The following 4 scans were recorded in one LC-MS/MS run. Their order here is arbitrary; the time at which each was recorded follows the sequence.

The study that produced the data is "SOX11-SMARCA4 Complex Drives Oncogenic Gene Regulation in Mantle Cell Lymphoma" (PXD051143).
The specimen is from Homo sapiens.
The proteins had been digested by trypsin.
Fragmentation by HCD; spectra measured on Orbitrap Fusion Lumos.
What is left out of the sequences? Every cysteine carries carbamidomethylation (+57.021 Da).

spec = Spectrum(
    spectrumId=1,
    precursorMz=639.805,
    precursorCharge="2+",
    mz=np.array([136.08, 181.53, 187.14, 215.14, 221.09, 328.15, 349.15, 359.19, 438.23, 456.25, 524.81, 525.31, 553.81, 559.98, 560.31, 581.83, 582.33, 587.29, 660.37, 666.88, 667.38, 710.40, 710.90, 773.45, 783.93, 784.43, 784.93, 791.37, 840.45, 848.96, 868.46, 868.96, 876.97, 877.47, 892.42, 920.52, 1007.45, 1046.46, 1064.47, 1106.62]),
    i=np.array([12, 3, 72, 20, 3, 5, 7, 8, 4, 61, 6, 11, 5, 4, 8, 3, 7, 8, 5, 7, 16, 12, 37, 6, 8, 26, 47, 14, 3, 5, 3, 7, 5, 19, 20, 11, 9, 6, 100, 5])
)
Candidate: TLGDTGFMPPDK [99%]
Ion assignments: 187.14 [a2]; 215.14 [b2]; 359.19 [y3]; 438.23 [y4-H2O]; 456.25 [y4]; 587.29 [y5]; 791.37 [y7]; 892.42 [y8]; 1007.45 [y9]; 1046.46 [y10-H2O]; 1064.47 [y10]
Further peaks fit a co-eluting peptide: TASVFLLEKDR (2+), giving 660.37 [y5]; 773.45 [y6]; 920.52 [y7]; 1106.62 [y9]
Retention time: 36.4 min

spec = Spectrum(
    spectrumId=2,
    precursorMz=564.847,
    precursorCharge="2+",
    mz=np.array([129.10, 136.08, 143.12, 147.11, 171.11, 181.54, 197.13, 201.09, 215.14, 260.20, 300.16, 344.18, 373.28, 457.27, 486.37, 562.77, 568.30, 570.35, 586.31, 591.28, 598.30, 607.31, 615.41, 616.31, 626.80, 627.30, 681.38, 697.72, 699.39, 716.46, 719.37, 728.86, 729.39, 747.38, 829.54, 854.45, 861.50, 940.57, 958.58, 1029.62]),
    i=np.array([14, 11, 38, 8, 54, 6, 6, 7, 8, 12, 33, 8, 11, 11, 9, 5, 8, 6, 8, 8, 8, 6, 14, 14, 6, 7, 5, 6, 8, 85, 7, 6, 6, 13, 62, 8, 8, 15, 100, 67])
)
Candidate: VAEITELILK [99%]
Ion assignments: 129.10 [y1-H2O]; 143.12 [a2]; 147.11 [y1]; 171.11 [b2]; 197.13 [int. IT-H2O]; 201.09 [int. AE]; 215.14 [int. IT]; 260.20 [y2]; 300.16 [b3]; 344.18 [int. EIT]; 373.28 [y3]; 457.27 [int. ITEL]; 486.37 [y4]; 615.41 [y5]; 716.46 [y6]; 829.54 [y7]; 940.57 [y8-H2O]; 958.58 [y8]; 1029.62 [y9]
Retention time: 61.7 min

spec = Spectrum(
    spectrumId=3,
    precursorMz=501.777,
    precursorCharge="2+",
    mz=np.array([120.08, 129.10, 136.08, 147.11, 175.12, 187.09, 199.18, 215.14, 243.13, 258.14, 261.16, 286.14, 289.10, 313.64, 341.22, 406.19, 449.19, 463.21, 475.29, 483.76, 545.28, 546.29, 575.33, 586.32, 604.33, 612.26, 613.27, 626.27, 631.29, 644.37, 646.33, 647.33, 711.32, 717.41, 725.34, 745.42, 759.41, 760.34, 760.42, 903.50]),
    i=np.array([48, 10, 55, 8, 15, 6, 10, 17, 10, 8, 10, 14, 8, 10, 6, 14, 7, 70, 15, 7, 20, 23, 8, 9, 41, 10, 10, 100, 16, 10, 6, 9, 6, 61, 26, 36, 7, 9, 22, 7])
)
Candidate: GDILETLNK [99%]
Ion assignments: 129.10 [y1-H2O]; 147.11 [y1]; 258.14 [a3]; 261.16 [y2]; 286.14 [b3]; 475.29 [y4]; 586.32 [y5-H2O]; 604.33 [y5]; 717.41 [y6]
Retention time: 40.9 min

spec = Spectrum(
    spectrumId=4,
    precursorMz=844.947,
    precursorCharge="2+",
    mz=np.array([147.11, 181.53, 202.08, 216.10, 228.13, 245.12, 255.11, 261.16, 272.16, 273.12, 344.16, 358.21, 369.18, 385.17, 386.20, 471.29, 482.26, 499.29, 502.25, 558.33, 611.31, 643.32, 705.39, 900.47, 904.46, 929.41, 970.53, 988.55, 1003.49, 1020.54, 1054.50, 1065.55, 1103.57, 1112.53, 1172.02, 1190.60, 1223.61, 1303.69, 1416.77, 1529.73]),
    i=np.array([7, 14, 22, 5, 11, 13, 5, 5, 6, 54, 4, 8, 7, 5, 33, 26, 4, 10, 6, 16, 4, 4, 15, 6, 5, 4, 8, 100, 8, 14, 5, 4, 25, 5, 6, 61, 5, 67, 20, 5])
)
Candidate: NSAILSDPSVFSPLNK [99%]
Ion assignments: 147.11 [y1]; 202.08 [b2]; 228.13 [int. LN]; 245.12 [a3]; 255.11 [b3-H2O]; 261.16 [y2]; 272.16 [int. SAI]; 273.12 [b3]; 358.21 [a4]; 369.18 [b4-NH3]; 386.20 [b4]; 471.29 [y4]; 482.26 [b5-NH3]; 499.29 [b5]; 558.33 [y5]; 705.39 [y6]; 970.53 [y9-H2O]; 988.55 [y9]; 1103.57 [y10]; 1190.60 [y11]; 1303.69 [y12]; 1416.77 [y13]
Retention time: 58.4 min